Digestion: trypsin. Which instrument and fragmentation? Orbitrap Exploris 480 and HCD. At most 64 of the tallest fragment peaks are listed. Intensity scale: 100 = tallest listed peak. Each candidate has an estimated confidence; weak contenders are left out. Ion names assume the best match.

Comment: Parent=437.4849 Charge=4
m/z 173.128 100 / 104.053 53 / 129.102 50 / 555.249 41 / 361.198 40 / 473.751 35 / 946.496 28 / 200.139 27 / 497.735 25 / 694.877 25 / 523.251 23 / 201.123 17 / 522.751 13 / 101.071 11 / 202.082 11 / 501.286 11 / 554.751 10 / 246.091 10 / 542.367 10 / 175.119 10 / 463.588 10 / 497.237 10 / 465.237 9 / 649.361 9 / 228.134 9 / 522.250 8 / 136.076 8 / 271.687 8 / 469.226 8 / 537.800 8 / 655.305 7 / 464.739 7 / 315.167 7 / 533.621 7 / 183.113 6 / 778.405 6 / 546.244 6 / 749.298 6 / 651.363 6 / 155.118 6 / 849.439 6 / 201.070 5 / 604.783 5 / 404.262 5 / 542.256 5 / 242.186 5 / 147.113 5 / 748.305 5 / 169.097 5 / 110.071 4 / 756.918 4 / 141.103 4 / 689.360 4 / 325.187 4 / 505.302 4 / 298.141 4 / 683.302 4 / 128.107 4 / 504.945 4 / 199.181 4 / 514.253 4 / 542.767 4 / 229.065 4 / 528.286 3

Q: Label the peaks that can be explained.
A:
* 104.05 = Imm-M
* 175.12 = y1
* 229.07 = b2-NH3
* 246.09 = b2
* 298.14 = internal PAE
* 315.17 = internal NLS
* 325.19 = y6²⁺
* 404.26 = y3
* 463.59 = y13³⁺
* 465.24 = y9-NH3²⁺
* 473.75 = y9²⁺
* 501.29 = y14³⁺
* 537.80 = y10²⁺
* 649.36 = y6
* 651.36 = y12²⁺
* 694.88 = y13²⁺
* 778.41 = y7
* 849.44 = y8
* 946.50 = y9

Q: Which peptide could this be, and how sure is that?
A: {"MNLSNLKPAEGSTKTR": 0.99}

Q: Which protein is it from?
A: Large ribosomal subunit protein uL15 (rplO, Q8A495, Bacteroides thetaiotaomicron), residues 1 to 16 (shared; other genes: 3).

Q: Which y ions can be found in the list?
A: y1, y3, y6, y7, y8, y9, y10, y12, y13 and y14.

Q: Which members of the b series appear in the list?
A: b2.

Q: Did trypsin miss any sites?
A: Missed cleavage count: 1; located after K14.